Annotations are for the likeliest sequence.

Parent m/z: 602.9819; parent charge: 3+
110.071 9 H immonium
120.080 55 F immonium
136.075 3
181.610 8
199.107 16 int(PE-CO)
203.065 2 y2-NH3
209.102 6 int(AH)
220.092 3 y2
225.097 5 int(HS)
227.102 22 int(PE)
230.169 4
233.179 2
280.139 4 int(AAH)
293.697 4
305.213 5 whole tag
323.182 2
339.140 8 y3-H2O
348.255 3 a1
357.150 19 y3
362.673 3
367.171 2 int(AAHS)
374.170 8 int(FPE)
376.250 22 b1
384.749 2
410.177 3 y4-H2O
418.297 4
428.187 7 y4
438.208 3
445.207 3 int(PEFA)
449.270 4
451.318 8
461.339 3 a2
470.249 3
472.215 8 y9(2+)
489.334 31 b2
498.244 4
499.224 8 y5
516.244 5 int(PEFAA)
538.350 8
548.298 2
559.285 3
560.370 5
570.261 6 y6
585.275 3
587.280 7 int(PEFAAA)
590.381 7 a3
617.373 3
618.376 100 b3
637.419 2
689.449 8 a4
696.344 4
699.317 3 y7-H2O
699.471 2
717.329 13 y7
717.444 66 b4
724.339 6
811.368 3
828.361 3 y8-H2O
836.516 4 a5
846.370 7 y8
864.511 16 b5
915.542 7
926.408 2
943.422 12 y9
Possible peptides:
#1 (tmtpro)-ALEVFPEFAAAHSN - 99%
PTMs: a TMTpro tag on the N-terminus; Formula: C77[13C]7H124N18[15N]2O24; Intensity explained: 83%; Backbone bonds with an ion: 12 of 13; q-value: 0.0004; Protein: UDP-N-acetylglucosamine--peptide N-acetylglucosaminyltransferase 110 kDa subunit (OGT, O15294); Species: Homo sapiens

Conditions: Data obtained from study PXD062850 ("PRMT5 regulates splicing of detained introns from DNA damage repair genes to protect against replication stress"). Origin (species): Homo sapiens. The study asks why Merkel cell carcinoma cells are sensitive to PRMT5 inhibition. Cells were treated with a PRMT5 inhibitor for 4, 8 or 12 days and profiled by multiplexed TMT proteomics, alongside CRISPR screening and transcriptome analysis of detained intron splicing. Experimental condition: material: Merkel cell carcinoma cells. Enzyme: trypsin. Peptides were fragmented with HCD and the spectra were recorded on Orbitrap Eclipse.